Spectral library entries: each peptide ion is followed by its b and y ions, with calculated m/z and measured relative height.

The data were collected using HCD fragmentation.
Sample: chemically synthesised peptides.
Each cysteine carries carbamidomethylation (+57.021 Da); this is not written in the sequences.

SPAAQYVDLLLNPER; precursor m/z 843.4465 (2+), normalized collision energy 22
175.119 9 y1
185.092 10 b2
256.129 29 b3
304.162 2 y2
327.166 43 b4
401.214 90 y3
455.225 53 b5
515.257 100 y4
618.288 47 b6
628.341 60 y5
680.367 6 y11^2
715.886 4 y12^2
717.357 37 b7
741.425 41 y6
751.404 4 y13^2
799.930 20 y14^2
832.384 22 b8
854.509 27 y7
945.468 24 b9
969.536 68 y8
1058.552 38 b10
1068.605 70 y9
1171.636 47 b11
1231.668 88 y10
1285.679 34 b12
1359.727 53 y11
1430.764 25 y12
1501.801 11 y13
1511.774 3 b14

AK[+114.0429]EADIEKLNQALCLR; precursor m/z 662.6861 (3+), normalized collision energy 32
175.119 11 y1
288.203 7 y2
314.182 16 b2
443.225 17 b3
448.234 19 y3
514.262 5 b4
556.801 3 b9^2
558.321 22 y9^2
561.318 24 y4
613.822 5 b10^2
622.843 16 y10^2
629.289 6 b5
632.355 36 y5
679.385 17 y11^2
736.898 21 y12^2
742.373 6 b6
760.413 29 y6
772.417 46 y13^2
836.938 100 y14^2
871.416 11 b7
874.456 74 y7
987.540 51 y8
999.511 3 b8
1112.595 3 b9
1115.635 22 y9
1226.638 2 b10
1244.678 14 y10

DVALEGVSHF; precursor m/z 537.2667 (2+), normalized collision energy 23
166.086 6 y1
215.103 61 b2
286.140 69 b3
303.145 5 y2
338.158 1 y6^2
390.177 13 y3
394.701 5 y7^2
399.224 23 b4
430.219 17 y8^2
479.753 1 y9^2
489.246 6 y4
528.266 19 b5
546.267 60 y5
585.288 3 b6
675.310 76 y6
684.356 3 b7
788.394 49 y7
859.431 100 y8
908.447 4 b9

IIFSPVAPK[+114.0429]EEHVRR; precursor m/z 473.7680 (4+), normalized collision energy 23
175.119 2 y1
227.175 16 b2
388.879 26 y8^3
412.558 7 y9^3
413.220 3 y6^2
461.276 3 b4
477.932 100 y11^3
506.943 12 y12^3
534.289 2 y7^2
555.966 17 y13^3
558.329 6 b5
582.815 44 y8^2
593.660 4 y14^3
618.334 33 y9^2
657.397 5 b6
667.868 8 y10^2
716.394 57 y11^2
728.434 2 b7
759.910 18 y12^2
833.445 2 y13^2

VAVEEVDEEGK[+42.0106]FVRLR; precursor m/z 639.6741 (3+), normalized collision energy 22
171.113 24 b2
270.181 8 b3
399.224 4 b4
459.288 1 y7^2
523.809 2 y8^2
528.266 4 b5
588.330 4 y9^2
627.335 2 b6
645.844 17 y10^2
695.378 24 y11^2
759.899 40 y12^2
815.410 4 b14^2
824.420 81 y13^2
873.955 100 y14^2
909.473 33 y15^2

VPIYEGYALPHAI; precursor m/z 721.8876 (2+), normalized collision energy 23
197.128 21 b2
203.139 2 y2
310.213 19 b3
340.198 6 y3
437.251 58 y4
473.276 11 b4
550.335 18 y5
567.285 1 y10^2
602.318 20 b5
620.822 47 b11^2
623.827 6 y11^2
656.340 63 b12^2
659.340 5 b6
672.353 100 y12^2
784.435 6 y7
822.403 6 b7
841.457 25 y8
893.440 14 b8
970.499 18 y9
1006.524 22 b9
1103.577 1 b10
1133.563 25 y10
1246.647 11 y11
1343.699 2 y12

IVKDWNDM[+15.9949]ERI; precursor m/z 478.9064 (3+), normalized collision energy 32
132.102 10 y1
213.160 21 b2
288.203 23 y2
340.158 9 y5^2
417.246 32 y3
456.282 12 b4
564.281 43 y4
611.780 100 y9^2
642.361 7 b5
652.309 8 b10^2
661.314 59 y10^2
679.308 48 y5
793.351 26 y6
979.430 35 y7
1094.457 71 y8

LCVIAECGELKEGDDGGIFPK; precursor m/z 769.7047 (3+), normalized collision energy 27
147.113 2 y1
244.166 26 y2
274.122 76 b2
373.190 45 b3
391.234 10 y3
486.274 6 b4
557.312 3 b5
581.791 4 y11^2
618.361 7 y6
638.333 4 y12^2
686.354 1 b6
702.854 1 y13^2
731.365 5 y14^2
733.388 6 y7
811.380 16 y15^2
846.385 1 b7
848.415 1 y8
875.901 24 y16^2
903.406 2 b8
905.436 8 y9
911.420 71 y17^2
958.940 3 b18^2
967.962 92 y18^2
1017.496 100 y19^2
1032.474 3 b19^2
1034.479 9 y10
1097.511 12 y20^2
1162.574 4 y11
1275.658 3 y12
1461.722 2 y14

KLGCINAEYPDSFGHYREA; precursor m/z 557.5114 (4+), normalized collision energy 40
242.186 9 b2
299.208 6 b3
338.164 14 y5^2
343.686 6 b6^2
366.675 15 y6^2
375.199 17 y3
379.205 6 b7^2
393.512 12 y10^3
440.209 10 y7^2
459.238 43 b4
483.725 39 y8^2
538.262 46 y4
541.239 33 y9^2
572.323 23 b5
589.765 100 y10^2
590.269 55 y15^3
671.297 16 y11^2
675.321 30 y5
686.365 18 b6
732.342 73 y6
757.403 19 b7
879.411 26 y7
886.445 17 b8
966.443 45 y8
1081.470 33 y9
1178.522 21 y10